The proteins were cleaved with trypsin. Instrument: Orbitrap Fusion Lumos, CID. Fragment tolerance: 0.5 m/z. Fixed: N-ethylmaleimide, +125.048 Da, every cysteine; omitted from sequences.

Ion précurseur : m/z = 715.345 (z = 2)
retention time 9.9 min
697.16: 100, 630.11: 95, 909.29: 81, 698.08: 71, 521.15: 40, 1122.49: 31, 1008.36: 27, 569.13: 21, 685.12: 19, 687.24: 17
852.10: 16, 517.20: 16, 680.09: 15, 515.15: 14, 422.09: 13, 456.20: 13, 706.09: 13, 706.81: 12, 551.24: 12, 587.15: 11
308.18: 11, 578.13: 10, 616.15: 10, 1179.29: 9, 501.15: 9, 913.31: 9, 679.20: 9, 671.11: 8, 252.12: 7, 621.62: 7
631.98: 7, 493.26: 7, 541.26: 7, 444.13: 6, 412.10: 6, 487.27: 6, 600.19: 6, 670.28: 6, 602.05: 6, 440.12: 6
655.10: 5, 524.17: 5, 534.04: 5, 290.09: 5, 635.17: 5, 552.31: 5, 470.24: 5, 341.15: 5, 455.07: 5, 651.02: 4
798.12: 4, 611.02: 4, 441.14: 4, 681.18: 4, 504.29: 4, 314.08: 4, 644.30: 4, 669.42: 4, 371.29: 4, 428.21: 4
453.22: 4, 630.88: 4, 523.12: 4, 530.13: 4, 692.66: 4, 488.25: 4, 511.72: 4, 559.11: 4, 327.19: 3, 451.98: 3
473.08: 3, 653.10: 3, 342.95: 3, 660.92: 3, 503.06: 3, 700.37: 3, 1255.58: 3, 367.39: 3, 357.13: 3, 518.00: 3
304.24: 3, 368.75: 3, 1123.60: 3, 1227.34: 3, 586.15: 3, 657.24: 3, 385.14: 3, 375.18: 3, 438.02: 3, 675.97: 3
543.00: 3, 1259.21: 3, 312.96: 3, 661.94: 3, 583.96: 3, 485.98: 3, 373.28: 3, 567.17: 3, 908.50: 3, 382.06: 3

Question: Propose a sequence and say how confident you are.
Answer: AVHNVGGYDNVER 99%

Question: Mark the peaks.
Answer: 517.20 y4; 909.29 y8; 1008.36 y9; 1122.49 y10; 630.11 y11^2; 308.18 b3; 422.09 b4; 521.15 b5; 578.13 b6; 635.17 b7; 913.31 b9; 1255.58 b12; 385.14 y3-H2O; 290.09 b3-H2O; 493.26 a5; 706.09 p-H2O^2; 1123.60 y10 iso1

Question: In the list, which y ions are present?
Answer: y4, y8, y9, y10 and y11.

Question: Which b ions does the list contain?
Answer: b3, b4, b5, b6, b7, b9 and b12.

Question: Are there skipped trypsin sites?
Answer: None were missed.

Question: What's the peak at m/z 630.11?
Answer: Assignment for m/z 630.11: y11^2, i.e. the last 11 residues (HNVGGYDNVER), charge 2+.